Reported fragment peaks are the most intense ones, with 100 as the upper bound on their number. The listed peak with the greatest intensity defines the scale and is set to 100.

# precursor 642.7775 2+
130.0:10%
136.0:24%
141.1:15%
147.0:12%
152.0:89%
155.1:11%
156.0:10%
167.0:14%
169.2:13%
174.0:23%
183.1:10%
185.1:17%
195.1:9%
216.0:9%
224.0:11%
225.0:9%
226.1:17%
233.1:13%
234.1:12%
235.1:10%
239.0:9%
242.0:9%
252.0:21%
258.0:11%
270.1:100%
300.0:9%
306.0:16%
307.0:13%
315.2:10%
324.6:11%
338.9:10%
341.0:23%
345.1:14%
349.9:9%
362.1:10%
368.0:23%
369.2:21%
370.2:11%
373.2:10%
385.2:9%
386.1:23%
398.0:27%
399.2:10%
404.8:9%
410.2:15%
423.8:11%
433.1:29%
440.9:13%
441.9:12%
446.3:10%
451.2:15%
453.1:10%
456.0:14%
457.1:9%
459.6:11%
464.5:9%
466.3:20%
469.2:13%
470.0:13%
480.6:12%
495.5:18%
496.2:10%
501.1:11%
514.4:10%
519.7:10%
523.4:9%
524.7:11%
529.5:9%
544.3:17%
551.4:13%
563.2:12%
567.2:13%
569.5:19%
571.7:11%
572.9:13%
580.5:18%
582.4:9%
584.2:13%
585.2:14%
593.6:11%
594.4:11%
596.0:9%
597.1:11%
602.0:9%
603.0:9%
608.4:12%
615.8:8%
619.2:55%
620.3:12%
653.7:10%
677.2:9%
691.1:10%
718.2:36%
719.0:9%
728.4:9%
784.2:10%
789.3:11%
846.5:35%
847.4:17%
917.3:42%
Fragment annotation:
| m/z | ion |
|---|---|
| 147.0 | y1 +K |
| 362.1 | y3 +QS |
| 433.1 | y4 +A |
| 619.2 | y6 +GE |
| 718.2 | y7 +V |
| 789.3 | y8 +A |
| 846.5 | y9 +G |
| 917.3 | y10 +A |
| 239.0 | b2 +S[Phospho]A |
| 368.0 | b3 +E |
| 130.0 | y1-NH3 |
| 216.0 | y2-H2O |
| 345.1 | y3-NH3 |
| 270.1 | b3-H3PO4 |
| 341.0 | b4-H3PO4 |
| 398.0 | b5-H3PO4 |
| 399.2 | b5-H3PO4 isotope |
| 620.3 | y6 isotope |
| 847.4 | y9 isotope |
Potential peptides: {"S[Phospho]AEAGAVGEAQSK": "99%"}
Calculated mass: 1283.5395 Da | Explained intensity: 31% | Organism: Mus musculus | Order not shown by the fragments: S1-A2, G8-E9, Q11-S12

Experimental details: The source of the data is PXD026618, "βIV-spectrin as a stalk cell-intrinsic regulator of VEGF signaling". Source organism: Mus musculus. Experimental condition: material: endothelial cells; extract: phosphopeptide enrichment, TiO2. Measured on Orbitrap Fusion Lumos. Fragments were measured at unit resolution, so match them within 0.5 m/z.